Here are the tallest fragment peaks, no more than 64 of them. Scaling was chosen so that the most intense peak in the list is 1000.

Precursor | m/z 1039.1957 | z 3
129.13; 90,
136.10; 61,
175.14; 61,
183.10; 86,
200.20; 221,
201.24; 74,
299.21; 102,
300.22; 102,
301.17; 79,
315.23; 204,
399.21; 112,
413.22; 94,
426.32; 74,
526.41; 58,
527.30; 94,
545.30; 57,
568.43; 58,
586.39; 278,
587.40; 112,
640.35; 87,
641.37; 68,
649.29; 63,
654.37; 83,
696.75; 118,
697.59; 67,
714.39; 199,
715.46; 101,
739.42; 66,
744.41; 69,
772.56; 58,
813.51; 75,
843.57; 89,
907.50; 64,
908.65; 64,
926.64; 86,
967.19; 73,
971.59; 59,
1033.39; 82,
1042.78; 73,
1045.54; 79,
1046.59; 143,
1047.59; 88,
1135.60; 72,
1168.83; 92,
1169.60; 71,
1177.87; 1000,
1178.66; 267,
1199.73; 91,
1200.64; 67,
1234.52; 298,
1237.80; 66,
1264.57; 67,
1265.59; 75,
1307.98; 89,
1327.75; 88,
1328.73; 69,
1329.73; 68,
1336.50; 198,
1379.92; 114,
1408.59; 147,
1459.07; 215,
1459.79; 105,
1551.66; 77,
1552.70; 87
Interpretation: AQTGSGFLPSQLLDQNMKDLQASLQEPAK - near certain, 99%
Mods: none | Share of listed intensity explained: 49% | Bonds covered: 12 of 28 | Protein: Islet cell autoantigen 1 (ICA1, Q05084) | Position in protein: 419-447 | Observed mass: 3114.565 Da
Explained peaks:
129.13; 90 y1-H2O,
136.10; 61 unassigned,
175.14; 61 unassigned,
183.10; 86 b2-NH3,
200.20; 221 b2,
201.24; 74 unassigned,
299.21; 102 unassigned,
300.22; 102 unassigned,
301.17; 79 unassigned,
315.23; 204 y3,
399.21; 112 unassigned,
413.22; 94 unassigned,
426.32; 74 y4-H2O,
526.41; 58 unassigned,
527.30; 94 unassigned,
545.30; 57 unassigned,
568.43; 58 unassigned,
586.39; 278 unassigned,
587.40; 112 unassigned,
640.35; 87 unassigned,
641.37; 68 unassigned,
649.29; 63 b7,
654.37; 83 unassigned,
696.75; 118 unassigned,
697.59; 67 unassigned,
714.39; 199 unassigned,
715.46; 101 unassigned,
739.42; 66 unassigned,
744.41; 69 b8-H2O,
772.56; 58 unassigned,
813.51; 75 unassigned,
843.57; 89 y8,
907.50; 64 unassigned,
908.65; 64 y16++,
926.64; 86 unassigned,
967.19; 73 unassigned,
971.59; 59 y9,
1033.39; 82 prec-H2O+++,
1042.78; 73 unassigned,
1045.54; 79 unassigned,
1046.59; 143 a11,
1047.59; 88 unassigned,
1135.60; 72 unassigned,
1168.83; 92 y21-H2O++,
1169.60; 71 unassigned,
1177.87; 1000 y21++,
1178.66; 267 unassigned,
1199.73; 91 y11,
1200.64; 67 y11 isotope,
1234.52; 298 y22++,
1237.80; 66 unassigned,
1264.57; 67 unassigned,
1265.59; 75 unassigned,
1307.98; 89 y23++,
1327.75; 88 y12 or b25-H2O++,
1328.73; 69 unassigned,
1329.73; 68 unassigned,
1336.50; 198 y24++,
1379.92; 114 y25++,
1408.59; 147 y26++,
1459.07; 215 y27++,
1459.79; 105 unassigned,
1551.66; 77 unassigned,
1552.70; 87 unassigned

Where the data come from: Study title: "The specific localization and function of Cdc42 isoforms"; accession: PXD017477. The sample comes from Homo sapiens. Conditions of this sample: strain: HEK; material: cell lysate; extract: GFP-Trap immunoprecipitation, on-bead trypsin/LysC digest; time: 2 days after transfection. Proteolysis was carried out with trypsin. Data were collected with HCD fragmentation on Orbitrap Fusion. Low-resolution MS/MS; allow 0.5 m/z on fragment masses.